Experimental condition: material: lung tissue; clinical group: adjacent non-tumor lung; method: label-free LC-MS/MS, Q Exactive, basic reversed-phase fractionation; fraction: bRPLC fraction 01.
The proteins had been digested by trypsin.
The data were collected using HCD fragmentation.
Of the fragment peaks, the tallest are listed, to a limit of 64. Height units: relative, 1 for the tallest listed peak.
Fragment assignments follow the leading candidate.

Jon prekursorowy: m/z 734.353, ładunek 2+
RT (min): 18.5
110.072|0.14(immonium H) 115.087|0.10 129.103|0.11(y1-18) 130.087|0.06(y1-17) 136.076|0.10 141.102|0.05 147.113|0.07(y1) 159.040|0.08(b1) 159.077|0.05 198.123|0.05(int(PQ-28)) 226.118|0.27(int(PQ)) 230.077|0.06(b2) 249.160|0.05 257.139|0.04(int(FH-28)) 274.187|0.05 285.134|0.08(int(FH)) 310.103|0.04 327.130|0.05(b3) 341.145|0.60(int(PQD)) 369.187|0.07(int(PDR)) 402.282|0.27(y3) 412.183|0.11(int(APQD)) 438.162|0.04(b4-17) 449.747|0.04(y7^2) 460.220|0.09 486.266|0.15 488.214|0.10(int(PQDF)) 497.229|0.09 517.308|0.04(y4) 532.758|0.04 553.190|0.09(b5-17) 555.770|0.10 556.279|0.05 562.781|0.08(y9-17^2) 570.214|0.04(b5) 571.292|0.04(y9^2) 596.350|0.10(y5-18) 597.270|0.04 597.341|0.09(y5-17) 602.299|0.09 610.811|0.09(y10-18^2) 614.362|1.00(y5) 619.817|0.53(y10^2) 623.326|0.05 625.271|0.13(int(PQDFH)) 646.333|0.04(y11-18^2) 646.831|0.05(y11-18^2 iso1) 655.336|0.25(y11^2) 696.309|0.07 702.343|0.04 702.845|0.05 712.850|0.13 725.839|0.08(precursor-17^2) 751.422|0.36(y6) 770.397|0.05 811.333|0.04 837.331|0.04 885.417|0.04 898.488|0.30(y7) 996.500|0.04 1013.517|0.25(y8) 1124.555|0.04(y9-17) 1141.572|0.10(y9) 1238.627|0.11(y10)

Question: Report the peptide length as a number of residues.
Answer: A total of 12 residues.

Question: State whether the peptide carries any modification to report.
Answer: Yes; carbamylation on the N-terminus.

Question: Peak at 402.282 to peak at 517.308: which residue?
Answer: A residue mass of 115.027, that of aspartate (D), matches the observed gap of 115.026.

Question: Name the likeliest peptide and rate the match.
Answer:
1. [Carbamyl]-DAPQDFHPDRVK, confident, 99%

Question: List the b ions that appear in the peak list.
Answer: b1, b2, b3 and b5.